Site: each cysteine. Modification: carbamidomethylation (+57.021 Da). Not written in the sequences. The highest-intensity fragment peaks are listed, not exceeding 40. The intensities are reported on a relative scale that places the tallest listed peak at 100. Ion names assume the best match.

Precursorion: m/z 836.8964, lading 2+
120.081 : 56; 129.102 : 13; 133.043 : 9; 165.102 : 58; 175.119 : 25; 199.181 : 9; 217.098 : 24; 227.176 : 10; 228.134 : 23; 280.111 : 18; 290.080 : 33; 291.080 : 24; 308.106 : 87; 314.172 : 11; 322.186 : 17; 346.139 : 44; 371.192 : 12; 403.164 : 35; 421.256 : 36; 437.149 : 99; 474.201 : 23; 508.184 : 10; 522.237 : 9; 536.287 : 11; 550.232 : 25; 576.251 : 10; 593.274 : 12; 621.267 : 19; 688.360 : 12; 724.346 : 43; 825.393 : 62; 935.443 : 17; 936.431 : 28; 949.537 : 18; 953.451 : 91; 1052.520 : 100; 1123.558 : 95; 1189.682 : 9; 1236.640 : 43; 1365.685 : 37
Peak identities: 175.119 y1 +R | 322.186 y2 +F | 421.256 y3 +V | 536.287 y4 +D | 724.346 y6 +GM | 825.393 y7 +T | 953.451 y8 +Q | 1052.520 y9 +V | 1123.558 y10 +A | 1236.640 y11 +L | 1365.685 y12 +E | 308.106 b2 +FC | 437.149 b3 +E | 550.232 b4 +L | 621.267 b5 +A | 935.443 y8-H2O | 936.431 y8-NH3 | 280.111 a2 | 522.237 a4 | 593.274 a5 | 228.134 internal VQ | 290.080 internal CE | 314.172 internal ELA | 403.164 internal CEL | 474.201 internal CELA | 120.081 immonium F | 133.043 immonium C(cam)
Putative peptide: FCELAVQTGMDVFR (prob. 99%)
Calculated monoisotopic mass: 1671.7749 Da; Error: +2.0 ppm; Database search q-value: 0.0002; Measured neutral mass: 1671.778 Da

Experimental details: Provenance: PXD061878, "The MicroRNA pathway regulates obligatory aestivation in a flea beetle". Material from Psylliodes chrysocephalus was analysed. Digestion was done with trypsin. Acquired on Q Exactive with HCD.